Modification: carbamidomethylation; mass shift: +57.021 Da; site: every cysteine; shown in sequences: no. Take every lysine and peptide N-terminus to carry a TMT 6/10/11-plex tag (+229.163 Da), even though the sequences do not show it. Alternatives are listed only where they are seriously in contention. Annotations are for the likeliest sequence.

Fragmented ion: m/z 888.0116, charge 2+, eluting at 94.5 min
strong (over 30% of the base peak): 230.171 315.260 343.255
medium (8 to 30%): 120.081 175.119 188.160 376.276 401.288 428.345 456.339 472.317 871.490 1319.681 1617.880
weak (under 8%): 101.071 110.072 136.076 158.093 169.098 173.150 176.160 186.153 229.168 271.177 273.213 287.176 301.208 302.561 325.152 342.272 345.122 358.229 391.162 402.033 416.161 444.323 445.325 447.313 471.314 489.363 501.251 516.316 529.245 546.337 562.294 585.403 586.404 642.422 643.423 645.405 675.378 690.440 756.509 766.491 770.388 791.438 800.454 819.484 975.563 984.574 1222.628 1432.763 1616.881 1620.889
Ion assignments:
175.119: y1
401.288: y3
516.316: y4
791.438: y6
975.563: y8
1222.628: y10
1319.681: y11
1432.763: y12
343.255: b1
456.339: b2
800.454: b5
871.490: b6
984.574: b7
158.093: y1-17
271.177: y2-17
315.260: a1
428.345: a2
345.122: internal PSC
391.162: internal FQD
416.161: internal PSCA
529.245: internal PSCAL
101.071: imm. Q
120.081: imm. F
230.171: cleaved tag
ID: LLPSCALFQDLLR - 99%
Precursor mass error: +4.1 ppm
Bonds covered: 9 of 12
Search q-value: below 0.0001
Protein's organism: Mus musculus

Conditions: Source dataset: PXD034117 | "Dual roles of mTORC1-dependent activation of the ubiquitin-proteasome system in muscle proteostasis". Sample source (organism): Mus musculus. Sample conditions: material: skeletal muscle. The digest was prepared with trypsin. Recorded on Q Exactive HF.